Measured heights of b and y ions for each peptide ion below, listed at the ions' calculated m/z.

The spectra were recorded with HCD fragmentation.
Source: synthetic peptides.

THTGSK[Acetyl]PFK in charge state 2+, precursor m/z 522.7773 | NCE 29
m_z=147.113 | RelativeIntensity=42 | label=y1+; m_z=239.114 | RelativeIntensity=100 | label=b2+;
m_z=340.162 | RelativeIntensity=12 | label=b3+; m_z=391.234 | RelativeIntensity=47 | label=y3+;
m_z=472.253 | RelativeIntensity=24 | label=y8++; m_z=654.321 | RelativeIntensity=15 | label=b6+;
m_z=705.393 | RelativeIntensity=29 | label=y6+; m_z=806.441 | RelativeIntensity=69 | label=y7+

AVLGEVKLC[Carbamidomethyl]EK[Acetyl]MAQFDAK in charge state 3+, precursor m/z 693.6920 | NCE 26
m_z=171.113 | RelativeIntensity=25 | label=b2+; m_z=218.150 | RelativeIntensity=6 | label=y2+;
m_z=284.197 | RelativeIntensity=5 | label=b3+; m_z=333.177 | RelativeIntensity=1 | label=y3+;
m_z=480.245 | RelativeIntensity=2 | label=y4+; m_z=550.294 | RelativeIntensity=3 | label=b10++;
m_z=608.304 | RelativeIntensity=3 | label=y5+; m_z=635.347 | RelativeIntensity=2 | label=b11++;
m_z=679.341 | RelativeIntensity=13 | label=y6+; m_z=755.873 | RelativeIntensity=11 | label=y12++;
m_z=805.407 | RelativeIntensity=19 | label=y13++; m_z=810.381 | RelativeIntensity=9 | label=y7+;
m_z=869.929 | RelativeIntensity=14 | label=y14++; m_z=898.440 | RelativeIntensity=83 | label=y15++;
m_z=954.982 | RelativeIntensity=100 | label=y16++; m_z=980.487 | RelativeIntensity=3 | label=y8+;
m_z=1099.582 | RelativeIntensity=2 | label=b10+; m_z=1109.530 | RelativeIntensity=3 | label=y9+;
m_z=1269.560 | RelativeIntensity=5 | label=y10+; m_z=1382.644 | RelativeIntensity=5 | label=y11+

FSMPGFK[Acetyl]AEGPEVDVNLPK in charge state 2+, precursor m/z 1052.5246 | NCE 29
m_z=147.113 | RelativeIntensity=4 | label=y1+; m_z=235.108 | RelativeIntensity=8 | label=b2+;
m_z=244.166 | RelativeIntensity=63 | label=y2+; m_z=357.250 | RelativeIntensity=7 | label=y3+;
m_z=366.148 | RelativeIntensity=1 | label=b3+; m_z=471.293 | RelativeIntensity=12 | label=y4+;
m_z=519.242 | RelativeIntensity=1 | label=b9++; m_z=520.222 | RelativeIntensity=1 | label=b5+;
m_z=570.361 | RelativeIntensity=16 | label=y5+; m_z=667.291 | RelativeIntensity=4 | label=b6+;
m_z=685.388 | RelativeIntensity=13 | label=y6+; m_z=719.383 | RelativeIntensity=1 | label=y13++;
m_z=784.456 | RelativeIntensity=5 | label=y7+; m_z=837.396 | RelativeIntensity=6 | label=b7+;
m_z=869.954 | RelativeIntensity=100 | label=y16++; m_z=908.433 | RelativeIntensity=3 | label=b8+;
m_z=935.474 | RelativeIntensity=13 | label=y17++; m_z=1010.552 | RelativeIntensity=20 | label=y9+;
m_z=1037.476 | RelativeIntensity=3 | label=b9+; m_z=1067.573 | RelativeIntensity=43 | label=y10+;
m_z=1196.616 | RelativeIntensity=26 | label=y11+; m_z=1267.653 | RelativeIntensity=40 | label=y12+;
m_z=1437.758 | RelativeIntensity=15 | label=y13+; m_z=1584.827 | RelativeIntensity=1 | label=y14+;
m_z=1641.848 | RelativeIntensity=3 | label=y15+; m_z=1738.901 | RelativeIntensity=5 | label=y16+

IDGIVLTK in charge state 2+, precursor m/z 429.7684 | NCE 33
m_z=147.113 | RelativeIntensity=42 | label=y1+; m_z=229.118 | RelativeIntensity=41 | label=b2+;
m_z=248.160 | RelativeIntensity=81 | label=y2+; m_z=286.140 | RelativeIntensity=86 | label=b3+;
m_z=361.245 | RelativeIntensity=76 | label=y3+; m_z=399.224 | RelativeIntensity=7 | label=b4+;
m_z=460.313 | RelativeIntensity=58 | label=y4+; m_z=498.292 | RelativeIntensity=11 | label=b5+;
m_z=573.397 | RelativeIntensity=5 | label=y5+; m_z=630.419 | RelativeIntensity=96 | label=y6+;
m_z=745.445 | RelativeIntensity=100 | label=y7+

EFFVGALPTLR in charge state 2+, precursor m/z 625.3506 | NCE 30
m_z=175.119 | RelativeIntensity=3 | label=y1+; m_z=277.118 | RelativeIntensity=36 | label=b2+;
m_z=424.187 | RelativeIntensity=19 | label=b3+; m_z=486.303 | RelativeIntensity=30 | label=y4+;
m_z=523.255 | RelativeIntensity=1 | label=b4+; m_z=599.388 | RelativeIntensity=13 | label=y5+;
m_z=651.314 | RelativeIntensity=1 | label=b6+; m_z=670.425 | RelativeIntensity=13 | label=y6+;
m_z=727.446 | RelativeIntensity=100 | label=y7+; m_z=826.515 | RelativeIntensity=34 | label=y8+;
m_z=973.583 | RelativeIntensity=19 | label=y9+

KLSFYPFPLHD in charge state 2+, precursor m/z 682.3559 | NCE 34
m_z=242.186 | RelativeIntensity=15 | label=b2+; m_z=271.104 | RelativeIntensity=100 | label=y2+;
m_z=329.218 | RelativeIntensity=6 | label=b3+; m_z=363.184 | RelativeIntensity=1 | label=y6++;
m_z=368.705 | RelativeIntensity=4 | label=b6++; m_z=384.188 | RelativeIntensity=8 | label=y3+;
m_z=476.287 | RelativeIntensity=4 | label=b4+; m_z=481.241 | RelativeIntensity=77 | label=y4+;
m_z=490.766 | RelativeIntensity=1 | label=b8++; m_z=615.837 | RelativeIntensity=3 | label=b10++;
m_z=628.309 | RelativeIntensity=10 | label=y5+; m_z=639.350 | RelativeIntensity=14 | label=b5+;
m_z=725.362 | RelativeIntensity=44 | label=y6+; m_z=736.403 | RelativeIntensity=2 | label=b6+;
m_z=883.471 | RelativeIntensity=12 | label=b7+; m_z=888.425 | RelativeIntensity=13 | label=y7+;
m_z=980.524 | RelativeIntensity=1 | label=b8+; m_z=1035.493 | RelativeIntensity=3 | label=y8+;
m_z=1093.608 | RelativeIntensity=14 | label=b9+; m_z=1122.526 | RelativeIntensity=20 | label=y9+;
m_z=1235.609 | RelativeIntensity=7 | label=y10+

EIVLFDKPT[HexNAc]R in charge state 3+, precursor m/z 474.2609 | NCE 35
m_z=175.119 | RelativeIntensity=41 | label=y1+; m_z=243.134 | RelativeIntensity=62 | label=b2+;
m_z=342.202 | RelativeIntensity=11 | label=b3+; m_z=352.701 | RelativeIntensity=12 | label=y4++;
m_z=410.214 | RelativeIntensity=7 | label=y5++; m_z=483.748 | RelativeIntensity=22 | label=y6++;
m_z=540.290 | RelativeIntensity=21 | label=y7++; m_z=576.299 | RelativeIntensity=100 | label=y3+;
m_z=589.824 | RelativeIntensity=8 | label=y8++; m_z=704.394 | RelativeIntensity=68 | label=y4+;
m_z=819.421 | RelativeIntensity=59 | label=y5+; m_z=966.489 | RelativeIntensity=45 | label=y6+;
m_z=1079.573 | RelativeIntensity=6 | label=y7+

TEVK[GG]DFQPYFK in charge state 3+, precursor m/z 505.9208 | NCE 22
m_z=147.113 | RelativeIntensity=2 | label=y1+; m_z=231.098 | RelativeIntensity=38 | label=b2+;
m_z=277.652 | RelativeIntensity=13 | label=y4++; m_z=286.656 | RelativeIntensity=2 | label=b4++;
m_z=294.181 | RelativeIntensity=5 | label=y2+; m_z=330.166 | RelativeIntensity=6 | label=b3+;
m_z=344.169 | RelativeIntensity=3 | label=b5++; m_z=415.216 | RelativeIntensity=3 | label=y6++;
m_z=417.703 | RelativeIntensity=10 | label=b6++; m_z=457.245 | RelativeIntensity=4 | label=y3+;
m_z=472.729 | RelativeIntensity=7 | label=y7++; m_z=481.733 | RelativeIntensity=17 | label=b7++;
m_z=554.297 | RelativeIntensity=100 | label=y4+; m_z=572.304 | RelativeIntensity=3 | label=b4+;
m_z=593.798 | RelativeIntensity=14 | label=y8++; m_z=643.332 | RelativeIntensity=68 | label=y9++;
m_z=682.356 | RelativeIntensity=7 | label=y5+; m_z=687.331 | RelativeIntensity=5 | label=b5+;
m_z=707.854 | RelativeIntensity=3 | label=y10++; m_z=829.424 | RelativeIntensity=4 | label=y6+;
m_z=834.399 | RelativeIntensity=6 | label=b6+; m_z=944.451 | RelativeIntensity=6 | label=y7+;
m_z=962.458 | RelativeIntensity=4 | label=b7+

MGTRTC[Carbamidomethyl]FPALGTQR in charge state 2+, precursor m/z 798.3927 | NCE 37
m_z=175.119 | RelativeIntensity=72 | label=y1+; m_z=189.069 | RelativeIntensity=11 | label=b2+;
m_z=303.178 | RelativeIntensity=12 | label=y2+; m_z=427.686 | RelativeIntensity=8 | label=b7++;
m_z=446.218 | RelativeIntensity=11 | label=b4+; m_z=461.247 | RelativeIntensity=12 | label=y4+;
m_z=707.296 | RelativeIntensity=10 | label=b6+; m_z=742.421 | RelativeIntensity=100 | label=y7+;
m_z=854.365 | RelativeIntensity=32 | label=b7+; m_z=889.489 | RelativeIntensity=22 | label=y8+;
m_z=1022.455 | RelativeIntensity=34 | label=b9+; m_z=1049.520 | RelativeIntensity=29 | label=y9+;
m_z=1135.539 | RelativeIntensity=13 | label=b10+; m_z=1150.567 | RelativeIntensity=45 | label=y10+;
m_z=1192.560 | RelativeIntensity=16 | label=b11+; m_z=1421.666 | RelativeIntensity=10 | label=b13+

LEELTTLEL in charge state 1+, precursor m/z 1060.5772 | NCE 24
m_z=243.134 | RelativeIntensity=9 | label=b2+; m_z=261.145 | RelativeIntensity=5 | label=y2+;
m_z=372.177 | RelativeIntensity=18 | label=b3+; m_z=374.229 | RelativeIntensity=3 | label=y3+;
m_z=475.276 | RelativeIntensity=7 | label=y4+; m_z=485.261 | RelativeIntensity=19 | label=b4+;
m_z=576.324 | RelativeIntensity=24 | label=y5+; m_z=586.308 | RelativeIntensity=37 | label=b5+;
m_z=687.356 | RelativeIntensity=70 | label=b6+; m_z=689.408 | RelativeIntensity=11 | label=y6+;
m_z=800.440 | RelativeIntensity=100 | label=b7+; m_z=818.451 | RelativeIntensity=7 | label=y7+;
m_z=929.483 | RelativeIntensity=84 | label=b8+

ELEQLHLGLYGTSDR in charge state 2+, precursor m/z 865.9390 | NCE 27
m_z=175.119 | RelativeIntensity=20 | label=y1+; m_z=243.134 | RelativeIntensity=8 | label=b2+;
m_z=290.146 | RelativeIntensity=2 | label=y2+; m_z=372.177 | RelativeIntensity=5 | label=b3+;
m_z=377.178 | RelativeIntensity=3 | label=y3+; m_z=478.226 | RelativeIntensity=3 | label=y4+;
m_z=500.235 | RelativeIntensity=14 | label=b4+; m_z=535.247 | RelativeIntensity=18 | label=y5+;
m_z=559.783 | RelativeIntensity=18 | label=y10++; m_z=613.319 | RelativeIntensity=15 | label=b5+;
m_z=616.325 | RelativeIntensity=7 | label=y11++; m_z=680.354 | RelativeIntensity=14 | label=y12++;
m_z=698.310 | RelativeIntensity=23 | label=y6+; m_z=744.876 | RelativeIntensity=20 | label=y13++;
m_z=750.378 | RelativeIntensity=33 | label=b6+; m_z=801.418 | RelativeIntensity=10 | label=y14++;
m_z=811.394 | RelativeIntensity=9 | label=y7+; m_z=863.462 | RelativeIntensity=32 | label=b7+;
m_z=868.416 | RelativeIntensity=100 | label=y8+; m_z=920.484 | RelativeIntensity=8 | label=b8+;
m_z=981.500 | RelativeIntensity=58 | label=y9+; m_z=1033.568 | RelativeIntensity=10 | label=b9+;
m_z=1118.559 | RelativeIntensity=75 | label=y10+; m_z=1196.631 | RelativeIntensity=5 | label=b10+;
m_z=1231.643 | RelativeIntensity=21 | label=y11+; m_z=1354.700 | RelativeIntensity=1 | label=b12+;
m_z=1359.702 | RelativeIntensity=6 | label=y12+; m_z=1488.744 | RelativeIntensity=3 | label=y13+;
m_z=1556.759 | RelativeIntensity=6 | label=b14+

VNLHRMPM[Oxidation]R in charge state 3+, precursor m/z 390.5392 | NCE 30
m_z=175.119 | RelativeIntensity=41 | label=y1+; m_z=214.119 | RelativeIntensity=37 | label=b2+;
m_z=310.685 | RelativeIntensity=7 | label=b5++; m_z=353.678 | RelativeIntensity=15 | label=y5++;
m_z=419.207 | RelativeIntensity=7 | label=y3+; m_z=422.207 | RelativeIntensity=52 | label=y6++;
m_z=478.749 | RelativeIntensity=56 | label=y7++; m_z=535.771 | RelativeIntensity=100 | label=y8++;
m_z=550.248 | RelativeIntensity=7 | label=y4+